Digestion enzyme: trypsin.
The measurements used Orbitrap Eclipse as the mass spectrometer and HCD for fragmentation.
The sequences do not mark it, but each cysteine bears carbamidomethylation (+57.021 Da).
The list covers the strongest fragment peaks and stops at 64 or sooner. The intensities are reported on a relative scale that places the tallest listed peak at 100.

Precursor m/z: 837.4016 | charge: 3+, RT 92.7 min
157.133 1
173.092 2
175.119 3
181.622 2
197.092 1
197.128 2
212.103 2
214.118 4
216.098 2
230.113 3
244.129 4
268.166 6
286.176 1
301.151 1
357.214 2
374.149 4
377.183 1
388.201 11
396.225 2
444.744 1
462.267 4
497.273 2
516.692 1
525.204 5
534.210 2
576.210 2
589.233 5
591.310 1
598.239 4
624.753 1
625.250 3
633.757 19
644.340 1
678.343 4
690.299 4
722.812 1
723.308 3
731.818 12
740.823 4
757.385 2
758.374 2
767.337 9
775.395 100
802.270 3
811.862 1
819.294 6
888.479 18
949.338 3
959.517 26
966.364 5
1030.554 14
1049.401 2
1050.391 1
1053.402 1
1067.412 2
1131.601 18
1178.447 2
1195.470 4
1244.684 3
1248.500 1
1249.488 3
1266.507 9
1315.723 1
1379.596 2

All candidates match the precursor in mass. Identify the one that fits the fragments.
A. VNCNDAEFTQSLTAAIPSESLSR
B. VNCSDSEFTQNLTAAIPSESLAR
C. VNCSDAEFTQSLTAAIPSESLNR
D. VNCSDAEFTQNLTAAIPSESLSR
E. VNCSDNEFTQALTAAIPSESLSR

Answer: E

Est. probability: 99%
Peak labels: 775.395 y7+, 959.517 y9+, 888.479 y8+, 1131.601 y11+, 1030.554 y10+, 388.201 y7++, 1266.507 b11+, 268.166 internal-ALT-H2O, 819.294 b7+, 966.364 b8+, 214.118 b2+, 678.343 y6+, 1195.470 b10+, 374.149 b3+, 462.267 y4+, 244.129 internal-TAA, 175.119 y1+, 1244.684 y12+, 1249.488 b11-NH3+, 802.270 b7-NH3+, 949.338 b8-NH3+, 230.113 internal-TQ, 757.385 y7-H2O+, 758.374 y7-NH3+, 1178.447 b10-NH3+, 576.210 b5+, 1067.412 b9+, 173.092 internal-TA, 357.214 internal-ALTA, 1379.596 b12+, 1049.401 b9-H2O+, 212.103 internal-TQ-H2O, 444.744 y8++, 301.151 internal-TQA, 591.310 y5+, 1248.500 b11-H2O+, 286.176 internal-ALT, 377.183 internal-FTQ, 197.092 b2-NH3+, 1315.723 y13+, 1050.391 b9-NH3+